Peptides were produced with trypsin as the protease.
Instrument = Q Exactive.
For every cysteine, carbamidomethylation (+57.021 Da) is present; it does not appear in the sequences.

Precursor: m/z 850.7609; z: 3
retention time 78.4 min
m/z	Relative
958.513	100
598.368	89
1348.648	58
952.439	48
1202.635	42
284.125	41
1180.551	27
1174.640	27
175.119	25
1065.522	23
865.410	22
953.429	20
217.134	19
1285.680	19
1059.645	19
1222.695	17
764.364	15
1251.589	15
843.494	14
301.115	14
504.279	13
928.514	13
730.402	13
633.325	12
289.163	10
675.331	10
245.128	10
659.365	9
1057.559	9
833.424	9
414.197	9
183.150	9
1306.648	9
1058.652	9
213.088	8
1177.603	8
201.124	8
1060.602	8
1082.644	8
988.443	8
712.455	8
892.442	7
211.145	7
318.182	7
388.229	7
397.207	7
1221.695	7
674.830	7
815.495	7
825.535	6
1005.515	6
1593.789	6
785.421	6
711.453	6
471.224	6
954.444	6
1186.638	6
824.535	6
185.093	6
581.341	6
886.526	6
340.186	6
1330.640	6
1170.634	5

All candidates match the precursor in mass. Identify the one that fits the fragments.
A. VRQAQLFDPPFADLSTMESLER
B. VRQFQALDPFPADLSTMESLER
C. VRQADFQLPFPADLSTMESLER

Select B (VRQFQALDPFPADLSTMESLER). b and y ions matched to peaks: 11 for A, 16 for B and 13 for C.

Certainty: secure, 99%
Explained peaks: 175.119 = y1 | 185.093 = int. DP-28 | 201.124 = int. LS | 213.088 = int. DP | 217.134 = int. PF-28 | 245.128 = int. PF | 284.125 = int. PAD | 397.207 = int. ALDP | 504.279 = y4 | 633.325 = y5 | 659.365 = b5 | 674.830 = y12^2 | 675.331 = y12^2 iso1 | 730.402 = b6 | 764.364 = y6 | 815.495 = a7 | 843.494 = b7 | 865.410 = y7 | 952.439 = y8 | 958.513 = b8 | 1065.522 = y9 | 1174.640 = a10 | 1180.551 = y10 | 1202.635 = b10 | 1251.589 = y11 | 1330.640 = y12-18 | 1348.648 = y12
Likely interfering peptide: AVFVDLEPTVIDEVR [z=2] - 318.182 = b3 | 928.514 = y8 | 1057.559 = y9 | 1170.634 = y10